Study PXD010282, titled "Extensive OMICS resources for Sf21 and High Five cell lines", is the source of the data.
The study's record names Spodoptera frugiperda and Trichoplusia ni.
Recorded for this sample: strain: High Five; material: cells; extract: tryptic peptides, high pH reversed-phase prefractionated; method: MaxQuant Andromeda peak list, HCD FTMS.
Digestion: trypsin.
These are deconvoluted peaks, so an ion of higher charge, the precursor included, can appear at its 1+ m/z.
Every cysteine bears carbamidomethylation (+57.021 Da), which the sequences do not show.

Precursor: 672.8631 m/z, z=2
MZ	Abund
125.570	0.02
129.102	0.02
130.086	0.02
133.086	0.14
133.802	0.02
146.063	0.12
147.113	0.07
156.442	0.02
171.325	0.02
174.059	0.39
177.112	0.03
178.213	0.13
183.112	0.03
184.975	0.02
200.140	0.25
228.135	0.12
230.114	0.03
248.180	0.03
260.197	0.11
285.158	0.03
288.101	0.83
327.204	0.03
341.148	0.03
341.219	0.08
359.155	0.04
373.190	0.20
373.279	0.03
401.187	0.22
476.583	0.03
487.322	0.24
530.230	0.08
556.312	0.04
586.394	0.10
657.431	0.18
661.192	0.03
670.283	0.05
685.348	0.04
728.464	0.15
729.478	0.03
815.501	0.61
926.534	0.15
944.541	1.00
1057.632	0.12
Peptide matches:
  (+42.01)-MNIESAAVNILK [high]
Modifications: acetylation on the N-terminus
Elemental formula: C58H101N15O19S
Calculated monoisotopic mass: 1343.7119 Da
Precursor mass error: -0.2 ppm
Matched intensity: 89%
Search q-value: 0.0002
Stretches of unproven order: none
Ions assigned:
y(9)	944.541
b(2)	288.101
y(8)	815.501
b(1)	174.059
NI-CO internal	200.140
y(4)	487.322
b(3)	401.187
a(3)	373.190
y(6)	657.431
y(9)-H2O	926.534
y(7)	728.464
NI internal	228.135
a(1)	146.063
y(10)	1057.632
y(2)	260.197
y(5)	586.394
NIL internal	341.219
b(4)	530.230
y(1)	147.113
b(6)-H2O	670.283
ESAA internal	359.155
y(3)	373.279
SAA internal	230.114
AVN internal	285.158
VNI internal	327.204
y(1)-NH3	130.086
y(1)-H2O	129.102